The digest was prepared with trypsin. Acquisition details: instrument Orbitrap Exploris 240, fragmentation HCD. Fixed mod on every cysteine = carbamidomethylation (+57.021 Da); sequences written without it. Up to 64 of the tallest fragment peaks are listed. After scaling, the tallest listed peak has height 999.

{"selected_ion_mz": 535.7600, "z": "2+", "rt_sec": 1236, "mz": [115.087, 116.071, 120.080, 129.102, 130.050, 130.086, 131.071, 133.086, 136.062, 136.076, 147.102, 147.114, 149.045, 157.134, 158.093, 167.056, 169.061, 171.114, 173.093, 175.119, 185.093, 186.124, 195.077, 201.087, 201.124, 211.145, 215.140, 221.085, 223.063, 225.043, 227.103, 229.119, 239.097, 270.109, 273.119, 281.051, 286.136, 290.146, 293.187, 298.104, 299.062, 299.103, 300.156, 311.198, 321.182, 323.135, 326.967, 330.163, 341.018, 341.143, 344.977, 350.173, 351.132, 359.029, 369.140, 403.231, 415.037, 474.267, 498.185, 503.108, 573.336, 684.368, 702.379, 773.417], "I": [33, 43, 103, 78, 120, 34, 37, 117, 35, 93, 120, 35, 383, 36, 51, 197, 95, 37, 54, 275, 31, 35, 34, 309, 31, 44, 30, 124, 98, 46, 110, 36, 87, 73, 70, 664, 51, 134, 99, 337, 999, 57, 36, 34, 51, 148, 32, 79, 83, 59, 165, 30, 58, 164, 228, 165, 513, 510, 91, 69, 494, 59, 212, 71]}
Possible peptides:
  (pyro)-QGEAEVAIDR (very strong)
Mods: cyclisation to pyroglutamate on the N-terminus
Molecular formula: C44H71N13O18
Monoisotopic mass: 1069.5040 Da
Share of listed intensity explained: 34%
Precursor neutral mass: 1069.505 Da
Stretches of unproven order: Q1-G2
Peak assignments: 175.119 y1 +R, 290.146 y2 +D, 403.231 y3 +I, 474.267 y4 +A, 573.336 y5 +V, 702.379 y6 +E, 773.417 y7 +A, 169.061 b2 +(pyro)-QG, 298.104 b3 +E, 369.140 b4 +A, 498.185 b5 +E, 158.093 y1-NH3, 273.119 y2-NH3, 684.368 y6-H2O, 351.132 b4-H2O, 270.109 a3, 341.143 a4, 300.156 internal AEV